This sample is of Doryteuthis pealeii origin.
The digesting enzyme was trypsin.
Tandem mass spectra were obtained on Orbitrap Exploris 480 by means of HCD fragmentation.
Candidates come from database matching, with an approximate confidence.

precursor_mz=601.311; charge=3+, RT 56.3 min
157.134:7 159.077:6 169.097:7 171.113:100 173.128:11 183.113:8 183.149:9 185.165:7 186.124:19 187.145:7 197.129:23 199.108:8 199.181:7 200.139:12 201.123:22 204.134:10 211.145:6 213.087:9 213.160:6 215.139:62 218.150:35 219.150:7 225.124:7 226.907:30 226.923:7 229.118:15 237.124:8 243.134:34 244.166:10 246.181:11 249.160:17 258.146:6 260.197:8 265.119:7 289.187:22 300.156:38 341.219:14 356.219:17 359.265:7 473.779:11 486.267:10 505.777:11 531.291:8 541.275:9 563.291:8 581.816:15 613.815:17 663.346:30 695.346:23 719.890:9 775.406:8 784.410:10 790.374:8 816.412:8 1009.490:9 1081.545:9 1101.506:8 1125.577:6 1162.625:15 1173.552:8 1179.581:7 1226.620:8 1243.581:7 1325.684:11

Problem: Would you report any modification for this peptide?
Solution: Yes (oxidation on M8).

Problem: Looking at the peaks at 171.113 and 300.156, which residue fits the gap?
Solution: The residue matching the gap of 129.043 is glutamate (E), residue mass 129.043.

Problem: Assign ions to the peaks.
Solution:
218.150	y2+ +AK
289.187	y3+ +A
505.777	y9++
1125.577	y10+ +D
563.291	y10++
1226.620	y11+ +T
613.815	y11++
695.346	y12++ +Y
816.412	y14++ +EI
171.113	b2+ +AV
300.156	b3+ +E
200.139	y2-H2O+
201.123	y2-NH3+
473.779	y9-CH4SO++
531.291	y10-CH4SO++
1162.625	y11-CH4SO+
581.816	y11-CH4SO++
1325.684	y12-CH4SO+
663.346	y12-CH4SO++
784.410	y14-CH4SO++

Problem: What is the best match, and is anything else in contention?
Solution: AVEIYTDM[Oxidation]GRFTIAAK, 0.99

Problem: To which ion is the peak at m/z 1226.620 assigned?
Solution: The signal at m/z 1226.620 corresponds to y11+, namely the last 11 residues (TDMGRFTIAAK), charge 1+.